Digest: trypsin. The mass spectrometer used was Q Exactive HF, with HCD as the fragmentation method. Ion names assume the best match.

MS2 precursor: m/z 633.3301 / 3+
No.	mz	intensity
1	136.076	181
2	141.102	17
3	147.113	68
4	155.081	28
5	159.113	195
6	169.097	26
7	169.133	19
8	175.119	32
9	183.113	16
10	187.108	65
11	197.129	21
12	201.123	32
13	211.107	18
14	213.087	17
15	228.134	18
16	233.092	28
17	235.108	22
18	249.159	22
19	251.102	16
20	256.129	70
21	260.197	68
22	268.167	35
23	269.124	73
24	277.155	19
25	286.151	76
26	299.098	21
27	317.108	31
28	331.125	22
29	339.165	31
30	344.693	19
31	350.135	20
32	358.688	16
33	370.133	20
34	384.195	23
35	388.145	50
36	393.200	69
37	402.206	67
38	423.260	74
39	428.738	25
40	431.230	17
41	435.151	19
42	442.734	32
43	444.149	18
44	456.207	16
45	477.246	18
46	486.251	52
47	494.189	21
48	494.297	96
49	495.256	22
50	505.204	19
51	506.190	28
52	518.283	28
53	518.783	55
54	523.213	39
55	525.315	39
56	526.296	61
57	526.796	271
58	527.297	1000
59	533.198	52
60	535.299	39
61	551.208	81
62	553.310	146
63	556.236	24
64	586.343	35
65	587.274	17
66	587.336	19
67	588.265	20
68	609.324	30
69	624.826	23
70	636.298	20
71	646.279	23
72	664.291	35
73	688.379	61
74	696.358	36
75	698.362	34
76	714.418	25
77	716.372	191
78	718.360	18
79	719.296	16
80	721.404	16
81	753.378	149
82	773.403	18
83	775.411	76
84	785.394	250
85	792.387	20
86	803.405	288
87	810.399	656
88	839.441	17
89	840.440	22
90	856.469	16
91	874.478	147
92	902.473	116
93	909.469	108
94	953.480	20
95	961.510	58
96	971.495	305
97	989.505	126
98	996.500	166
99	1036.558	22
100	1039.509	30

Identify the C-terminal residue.
Lysine, K.

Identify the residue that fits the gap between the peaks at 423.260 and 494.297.
The gap amounts to 71.037; the matching residue is alanine (A) at residue mass 71.037.

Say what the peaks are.
147.113 [y1 +K], 260.197 [y2 +I], 423.260 [y3 +Y], 494.297 [y4 +A], 609.324 [y5 +D], 696.358 [y6 +S], 753.378 [y7 +G], 810.399 [y8 +G], 909.469 [y9 +V], 996.500 [y10 +S], 286.151 [b2 +ER], 553.310 [b5 +PGL], 277.155 [b5^2+], 716.372 [b6 +Y], 358.688 [b6^2+], 803.405 [b7 +S], 402.206 [b7^2+], 902.473 [b8 +V], 989.505 [b9 +S], 495.256 [b9^2+], 792.387 [y8-H2O], 269.124 [b2-NH3], 535.299 [b5-H2O], 698.362 [b6-H2O], 785.394 [b7-H2O], 393.200 [b7-H2O^2+], 442.734 [b8-H2O^2+], 971.495 [b9-H2O], 486.251 [b9-H2O^2+], 525.315 [a5], 688.379 [a6], 775.411 [a7], 874.478 [a8], 961.510 [a9], 155.081 [int. PG], 159.113 [int. SV-CO], 169.097 [int. SV-H2O], 187.108 [int. SV], 233.092 [int. YS-H2O], 235.108 [int. AY], 251.102 [int. YS], 268.167 [int. PGL], 317.108 [int. GGSD], 331.125 [int. GSDA], 350.135 [int. DAY], 431.230 [int. PGLY], 136.076 [imm Y]

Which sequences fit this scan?
ERPGLYSVSVGGSDAYIK (high)